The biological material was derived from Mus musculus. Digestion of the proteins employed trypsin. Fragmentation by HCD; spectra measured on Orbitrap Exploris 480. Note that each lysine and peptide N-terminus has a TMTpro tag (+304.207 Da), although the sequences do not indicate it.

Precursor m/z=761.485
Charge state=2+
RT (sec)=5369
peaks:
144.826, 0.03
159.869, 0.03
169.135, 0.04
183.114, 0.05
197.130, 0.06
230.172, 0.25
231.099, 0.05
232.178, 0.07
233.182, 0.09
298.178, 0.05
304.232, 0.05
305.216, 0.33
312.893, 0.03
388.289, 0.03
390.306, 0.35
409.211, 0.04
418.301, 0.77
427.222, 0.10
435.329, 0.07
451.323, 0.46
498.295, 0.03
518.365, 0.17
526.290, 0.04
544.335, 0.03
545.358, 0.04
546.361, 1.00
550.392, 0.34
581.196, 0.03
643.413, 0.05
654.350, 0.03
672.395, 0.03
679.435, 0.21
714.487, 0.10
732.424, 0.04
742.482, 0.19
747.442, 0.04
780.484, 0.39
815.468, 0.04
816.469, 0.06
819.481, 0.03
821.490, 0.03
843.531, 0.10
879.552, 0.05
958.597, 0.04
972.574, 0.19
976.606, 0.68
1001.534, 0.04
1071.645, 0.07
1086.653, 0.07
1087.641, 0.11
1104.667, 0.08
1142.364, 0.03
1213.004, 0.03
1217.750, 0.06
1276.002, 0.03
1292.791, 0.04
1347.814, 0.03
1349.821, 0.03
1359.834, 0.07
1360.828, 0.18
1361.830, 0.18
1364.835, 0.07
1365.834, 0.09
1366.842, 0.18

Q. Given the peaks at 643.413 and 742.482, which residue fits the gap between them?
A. Measured gap 99.069 versus residue mass 99.068: a match to valine (V).

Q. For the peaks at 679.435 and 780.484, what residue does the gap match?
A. Here the gap is 101.049, a match for threonine (T) with its residue mass of 101.048.

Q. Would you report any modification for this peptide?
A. Modifications to report: none.

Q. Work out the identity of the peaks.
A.
169.135,internal PV-28
197.130,internal PV
231.099,internal TE
298.178,internal PVT
305.216,tag ion
390.306,a1
418.301,b1
427.222,internal PVTE
451.323,y1
518.365,a2
526.290,internal PVTEV
546.361,b2
550.392,y2
643.413,b3
679.435,y3
714.487,a4
742.482,b4
780.484,y4
843.531,b5
879.552,y5
958.597,y6-18
972.574,b6
976.606,y6
1071.645,b7
1086.653,y7-18
1087.641,y7-17
1104.667,y7

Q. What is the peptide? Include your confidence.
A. LQPVTEVK
Estimated confidence: confident

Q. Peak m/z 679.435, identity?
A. That's y3 at m/z 679.435, in other words the last 3 residues (EVK), charge 1+.

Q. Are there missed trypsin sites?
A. No.